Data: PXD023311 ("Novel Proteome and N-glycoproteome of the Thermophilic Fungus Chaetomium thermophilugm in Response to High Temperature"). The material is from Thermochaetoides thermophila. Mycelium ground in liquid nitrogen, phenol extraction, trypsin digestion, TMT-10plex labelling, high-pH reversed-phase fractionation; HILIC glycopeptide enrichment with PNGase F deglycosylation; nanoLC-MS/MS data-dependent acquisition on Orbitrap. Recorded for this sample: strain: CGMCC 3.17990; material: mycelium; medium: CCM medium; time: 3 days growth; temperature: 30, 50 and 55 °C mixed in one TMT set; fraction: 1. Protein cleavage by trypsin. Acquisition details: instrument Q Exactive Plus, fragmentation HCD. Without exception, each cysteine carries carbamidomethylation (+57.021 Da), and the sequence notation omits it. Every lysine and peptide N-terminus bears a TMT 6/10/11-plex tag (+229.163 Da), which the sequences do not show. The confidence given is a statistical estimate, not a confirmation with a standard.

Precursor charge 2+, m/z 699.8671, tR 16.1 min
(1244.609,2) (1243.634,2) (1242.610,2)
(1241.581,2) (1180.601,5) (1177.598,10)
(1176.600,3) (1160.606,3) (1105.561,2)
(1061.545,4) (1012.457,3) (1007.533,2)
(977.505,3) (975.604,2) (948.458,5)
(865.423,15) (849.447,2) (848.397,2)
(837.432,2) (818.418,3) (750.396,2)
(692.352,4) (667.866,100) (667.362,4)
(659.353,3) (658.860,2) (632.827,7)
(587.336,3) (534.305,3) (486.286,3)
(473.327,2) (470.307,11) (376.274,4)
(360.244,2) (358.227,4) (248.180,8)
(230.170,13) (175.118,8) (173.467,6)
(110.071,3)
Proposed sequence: QQTYDM(ox)LVR
Est. probability: 99%
PTMs: oxidation on M6
Theoretical neutral mass: 1397.7176 Da
Bonds covered: 7 of 8
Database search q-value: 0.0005
Source protein: Calmodulin (CTHT_0043240, G0SAR7)
Protein positions: 62-70
Protein's organism: Chaetomium thermophilum
Order taken from the database: L7-V8
Fragment assignments: [(175.118, "y1"), (230.170, "cleaved tag"), (358.227, "b1"), (470.307, "y4-CH4SO"), (486.286, "b2"), (534.305, "y4"), (587.336, "b3"), (667.866, "parent-CH4SO^2"), (750.396, "b4"), (837.432, "a5"), (848.397, "b5-NH3"), (849.447, "y7-CH4SO"), (865.423, "b5"), (948.458, "b6-CH4SO"), (977.505, "y8-CH4SO"), (1012.457, "b6"), (1061.545, "b7-CH4SO"), (1160.606, "b8-CH4SO")]